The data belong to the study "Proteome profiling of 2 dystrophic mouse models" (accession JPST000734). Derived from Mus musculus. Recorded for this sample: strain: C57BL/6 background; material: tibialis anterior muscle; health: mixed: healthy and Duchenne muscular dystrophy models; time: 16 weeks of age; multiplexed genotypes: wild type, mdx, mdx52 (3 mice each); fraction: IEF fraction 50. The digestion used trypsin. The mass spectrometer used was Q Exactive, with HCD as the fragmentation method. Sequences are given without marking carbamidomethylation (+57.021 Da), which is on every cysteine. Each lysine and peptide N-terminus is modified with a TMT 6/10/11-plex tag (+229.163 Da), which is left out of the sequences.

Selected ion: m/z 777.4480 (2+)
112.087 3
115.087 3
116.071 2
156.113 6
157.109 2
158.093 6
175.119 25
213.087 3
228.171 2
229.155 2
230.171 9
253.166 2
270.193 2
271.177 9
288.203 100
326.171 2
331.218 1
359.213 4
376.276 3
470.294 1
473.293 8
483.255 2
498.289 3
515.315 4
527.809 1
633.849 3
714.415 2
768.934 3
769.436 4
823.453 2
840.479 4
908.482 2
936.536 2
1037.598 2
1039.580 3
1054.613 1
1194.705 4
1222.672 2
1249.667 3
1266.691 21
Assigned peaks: 112.087 (imm. R-NH3), 157.109 (y1-H2O), 158.093 (y1-NH3), 175.119 (y1), 213.087 (internal PD), 230.171 (intact tag), 270.193 (y2-H2O), 271.177 (y2-NH3), 288.203 (y2), 326.171 (internal PVE), 331.218 (a1), 359.213 (b1), 483.255 (y4-NH3), 498.289 (b2-NH3), 515.315 (b2), 527.809 (b7(2+)), 633.849 (b9(2+)), 714.415 (y6), 768.934 (precursor-NH3(2+)), 769.436 (precursor-NH3(2+) isotope), 823.453 (b5-NH3), 840.479 (b5), 936.536 (b6-NH3), 1039.580 (y9), 1054.613 (b7), 1249.667 (b9-NH3), 1266.691 (b9)
Best candidate: ERPVELTPDLR
ID confidence: 99%
Modifications: only the fixed ones
Calculated mass: 1552.8776 Da
Intensity explained: 85%
Bond coverage: 6 of 10
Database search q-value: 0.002
Observed mass: 1552.881 Da